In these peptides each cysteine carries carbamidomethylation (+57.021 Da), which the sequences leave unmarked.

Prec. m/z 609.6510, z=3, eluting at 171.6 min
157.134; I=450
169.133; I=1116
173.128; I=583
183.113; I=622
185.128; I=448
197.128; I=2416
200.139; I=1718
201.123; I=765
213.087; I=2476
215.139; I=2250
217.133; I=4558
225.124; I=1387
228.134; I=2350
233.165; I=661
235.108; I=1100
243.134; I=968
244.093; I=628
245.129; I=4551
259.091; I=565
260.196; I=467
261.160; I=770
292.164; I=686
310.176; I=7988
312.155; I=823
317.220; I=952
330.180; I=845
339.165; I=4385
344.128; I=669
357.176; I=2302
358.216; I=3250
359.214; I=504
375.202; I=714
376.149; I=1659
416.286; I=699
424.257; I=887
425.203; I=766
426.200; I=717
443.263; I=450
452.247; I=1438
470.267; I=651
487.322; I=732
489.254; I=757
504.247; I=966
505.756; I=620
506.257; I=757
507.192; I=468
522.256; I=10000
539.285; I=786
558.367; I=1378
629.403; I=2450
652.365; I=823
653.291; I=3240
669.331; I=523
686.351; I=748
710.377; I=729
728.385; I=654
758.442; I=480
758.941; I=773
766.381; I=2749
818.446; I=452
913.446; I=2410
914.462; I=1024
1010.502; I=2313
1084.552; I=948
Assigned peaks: 173.13 (internal-SL-CO), 183.11 (internal-SL-H2O), 200.14 (internal-LN-CO), 201.12 (internal-SL), 213.09 (internal-PD), 215.14 (a2), 217.13 (internal-PF-CO), 225.12 (b2-H2O), 228.13 (internal-LN), 233.17 (internal-LF-CO), 235.11 (internal-FS), 243.13 (b2), 245.13 (internal-PF), 261.16 (internal-LF), 292.16 (y2-H2O), 310.18 (y2), 339.17 (b3-H2O), 344.13 (internal-MPD), 357.18 (b3), 375.20 (internal-NLF), 376.15 (internal-PDY), 425.20 (y3), 452.25 (b4-H2O), 489.25 (internal-PFLM), 504.25 (y4-H2O), 505.76 (y8(2+)), 506.26 (y8(2+) 13C), 507.19 (internal-MPDY), 522.26 (y4), 653.29 (y5), 686.35 (b6-H2O), 766.38 (y6), 913.45 (y7), 1010.50 (y8)
Peptide call: ELNLFSLPFLMPDYK (99%)
Mods: none; Theoretical neutral mass: 1825.9324 Da; Share of listed intensity explained: 72%; Protein: TRAP dicarboxylate transporter, DctP subunit (Rmet_1150, Q1LP90); Position in protein: 107-121; Residues the ladder does not order: E1-L2, L4-L7, Y14-K15
Likely co-fragmented peptide: EEIKEVLAGDIAAAVGLK [z=3] - 259.09 (b2), 260.20 (y2), 317.22 (y3), 416.29 (y4), 487.32 (y5), 728.39 (b6), 1084.55 (b10)

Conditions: The sample was taken from Cupriavidus metallidurans CH34. Sample conditions: medium: Tris-buffered mineral salt medium with sodium gluconate. The peptides result from digestion with trypsin. The spectra come from Orbitrap Exploris 480, and fragmentation was by HCD.